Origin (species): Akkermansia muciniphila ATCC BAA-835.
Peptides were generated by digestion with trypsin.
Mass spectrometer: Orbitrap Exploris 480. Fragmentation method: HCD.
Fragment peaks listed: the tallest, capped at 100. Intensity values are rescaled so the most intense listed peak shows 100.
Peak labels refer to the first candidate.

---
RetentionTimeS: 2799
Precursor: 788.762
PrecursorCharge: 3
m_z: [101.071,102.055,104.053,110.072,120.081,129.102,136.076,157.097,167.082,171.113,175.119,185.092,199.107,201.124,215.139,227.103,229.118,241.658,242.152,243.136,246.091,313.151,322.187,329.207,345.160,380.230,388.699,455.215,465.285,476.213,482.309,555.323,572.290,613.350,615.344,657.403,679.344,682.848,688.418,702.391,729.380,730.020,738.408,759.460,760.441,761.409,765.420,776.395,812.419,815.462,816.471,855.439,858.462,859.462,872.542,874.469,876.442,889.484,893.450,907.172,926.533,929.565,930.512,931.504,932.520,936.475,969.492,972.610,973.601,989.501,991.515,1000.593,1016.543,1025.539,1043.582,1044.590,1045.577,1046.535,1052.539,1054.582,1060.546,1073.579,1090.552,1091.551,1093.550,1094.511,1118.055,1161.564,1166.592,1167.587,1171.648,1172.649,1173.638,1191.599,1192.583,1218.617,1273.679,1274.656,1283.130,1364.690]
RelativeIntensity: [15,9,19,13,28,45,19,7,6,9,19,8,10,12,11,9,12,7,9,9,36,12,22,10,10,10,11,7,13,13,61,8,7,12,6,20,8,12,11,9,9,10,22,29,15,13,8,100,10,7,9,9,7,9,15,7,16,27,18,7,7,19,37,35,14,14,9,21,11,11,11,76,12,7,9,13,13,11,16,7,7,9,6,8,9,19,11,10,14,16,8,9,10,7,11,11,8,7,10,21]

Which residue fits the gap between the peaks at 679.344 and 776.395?
Between the peaks lies a gap of 97.051, matching proline (P), for which the residue mass is 97.053.

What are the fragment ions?
776.395: y6
1000.593: b10
759.460: b7
120.081: immonium F
889.484: y7
322.187: y2
738.408: b14²⁺
1364.690: y11
929.565: b9
136.076: immonium Y
175.119: y1
1052.539: y8
1167.587: y9 iso1
872.542: b8
1166.592: y9
476.213: int(PTNY)
465.285: b9²⁺
682.848: y11²⁺
313.151: int(PTN)
388.699: y6²⁺
688.418: b6
380.230: b7²⁺
242.152: int(AIG)
102.055: immonium E
679.344: y5
455.215: int(PLED)

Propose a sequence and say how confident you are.
RLGFTLAIGAPTNYLPLEDFR
Confidence: 99%

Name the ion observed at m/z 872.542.
m/z 872.542 = b8; the first 8 residues (RLGFTLAI), charge 1+.